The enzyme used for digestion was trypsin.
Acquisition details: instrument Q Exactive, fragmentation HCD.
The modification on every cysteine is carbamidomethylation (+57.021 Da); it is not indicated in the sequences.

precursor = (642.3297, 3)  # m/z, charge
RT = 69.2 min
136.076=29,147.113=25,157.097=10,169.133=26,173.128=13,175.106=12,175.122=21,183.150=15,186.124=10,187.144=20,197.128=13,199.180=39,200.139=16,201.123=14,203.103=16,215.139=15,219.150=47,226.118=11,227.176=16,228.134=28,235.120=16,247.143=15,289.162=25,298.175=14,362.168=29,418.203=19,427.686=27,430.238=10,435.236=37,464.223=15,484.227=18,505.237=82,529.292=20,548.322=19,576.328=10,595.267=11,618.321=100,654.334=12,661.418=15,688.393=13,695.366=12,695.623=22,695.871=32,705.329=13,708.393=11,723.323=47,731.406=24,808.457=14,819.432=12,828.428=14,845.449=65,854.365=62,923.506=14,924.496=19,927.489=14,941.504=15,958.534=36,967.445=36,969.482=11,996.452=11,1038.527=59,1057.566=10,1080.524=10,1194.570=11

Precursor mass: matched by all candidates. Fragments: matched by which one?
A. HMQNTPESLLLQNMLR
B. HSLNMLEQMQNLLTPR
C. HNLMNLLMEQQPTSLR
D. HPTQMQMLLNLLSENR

Best fit: D
In terms of matched b and y ions, the counts are 1 for A, 1 for B, 1 for C and 20 for D.

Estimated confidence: 99%
Ions assigned: y1+ at 175.122, y2+ at 289.162, y3+ at 418.203, y4+ at 505.237, y5+ at 618.321, y6+ at 731.406, y7+ at 845.449, y8+ at 958.534, b2+ at 235.120, b4+ at 464.223, b5+ at 595.267, b6+ at 723.323, b6++ at 362.168, b7+ at 854.365, b7++ at 427.686, b8+ at 967.445, b8++ at 484.227, b9+ at 1080.524, b10+ at 1194.570, b11++ at 654.334, y7-NH3+ at 828.428, y8-NH3+ at 941.504, internal-LS-CO at 173.128, internal-LL-CO at 199.180, internal-LN-CO at 200.139, internal-LS at 201.123, internal-LL at 227.176, internal-LN at 228.134